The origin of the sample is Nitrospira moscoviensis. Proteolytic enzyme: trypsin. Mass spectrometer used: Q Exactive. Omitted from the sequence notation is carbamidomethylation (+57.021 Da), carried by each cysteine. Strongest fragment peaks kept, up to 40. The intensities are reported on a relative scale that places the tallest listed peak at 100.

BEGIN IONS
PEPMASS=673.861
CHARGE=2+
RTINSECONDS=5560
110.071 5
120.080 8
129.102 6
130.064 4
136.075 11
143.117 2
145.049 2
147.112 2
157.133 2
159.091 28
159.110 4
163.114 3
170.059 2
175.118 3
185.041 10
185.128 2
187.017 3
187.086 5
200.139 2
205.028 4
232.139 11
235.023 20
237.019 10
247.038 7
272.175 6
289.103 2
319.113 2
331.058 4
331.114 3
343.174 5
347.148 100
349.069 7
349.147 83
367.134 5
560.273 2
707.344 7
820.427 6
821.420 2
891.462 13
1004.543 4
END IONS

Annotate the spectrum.
- imm. W, 159.091
- y8, 891.462
- y2, 232.139
- imm. F, 120.080
- y6, 707.344
- y7, 820.427
- a2, 129.102
- b3, 343.174
- y9, 1004.543
- y1, 175.118
- y5, 560.273

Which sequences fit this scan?
* GVWIALFNVDGR | 99%

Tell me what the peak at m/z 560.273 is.
m/z 560.273, ion y5, the last 5 residues (NVDGR), charge 1+.

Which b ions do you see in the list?
b3.

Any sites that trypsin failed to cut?
None were missed.

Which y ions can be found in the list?
y1, y2, y5, y6, y7, y8 and y9.